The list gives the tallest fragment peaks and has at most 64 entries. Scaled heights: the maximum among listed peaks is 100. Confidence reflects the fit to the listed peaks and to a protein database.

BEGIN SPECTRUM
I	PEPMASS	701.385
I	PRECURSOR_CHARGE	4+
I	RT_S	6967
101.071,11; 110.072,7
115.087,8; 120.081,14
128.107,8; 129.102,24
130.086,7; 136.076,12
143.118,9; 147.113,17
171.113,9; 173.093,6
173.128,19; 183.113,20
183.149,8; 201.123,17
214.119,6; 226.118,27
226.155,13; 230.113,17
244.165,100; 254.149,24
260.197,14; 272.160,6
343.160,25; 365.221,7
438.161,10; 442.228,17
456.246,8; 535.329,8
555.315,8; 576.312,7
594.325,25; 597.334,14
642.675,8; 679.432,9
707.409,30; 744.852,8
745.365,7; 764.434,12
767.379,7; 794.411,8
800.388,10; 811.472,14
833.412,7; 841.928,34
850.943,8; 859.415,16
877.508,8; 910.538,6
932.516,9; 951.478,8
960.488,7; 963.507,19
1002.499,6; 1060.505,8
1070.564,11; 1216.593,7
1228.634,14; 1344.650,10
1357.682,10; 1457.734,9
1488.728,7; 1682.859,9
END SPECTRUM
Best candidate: VAPPGLTQIPQIQK(fo)TEISFRPNDPK
Probability: 30%
Not ruled out: VAPPGLTQIPQIQKT(fo)EISFRPNDPK, probability 5%
Observed mass: 2801.511 Da
Assignments, taking the likeliest candidate: 101.071 = imm. Q, 120.081 = imm. F, 129.102 = y1-H2O, 130.086 = y1-NH3, 143.118 = a2, 147.113 = y1, 171.113 = b2, 226.155 = y2-H2O, 244.165 = y2, 254.149 = int(GLT-H2O), 272.160 = int(GLT), 365.221 = b4, 535.329 = b6, 594.325 = int(PPGLTQ), 642.675 = y16^3, 764.434 = b8, 794.411 = y13^2, 850.943 = y14^2, 877.508 = b9, 960.488 = y8, 963.507 = y16^2

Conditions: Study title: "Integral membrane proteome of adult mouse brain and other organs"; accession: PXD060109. Taxonomy: Mus musculus. The sample: genotype: wild type; material: kidney; extract: integral membrane fraction (carbonate-extracted); time: adult. Proteins were proteolysed with trypsin.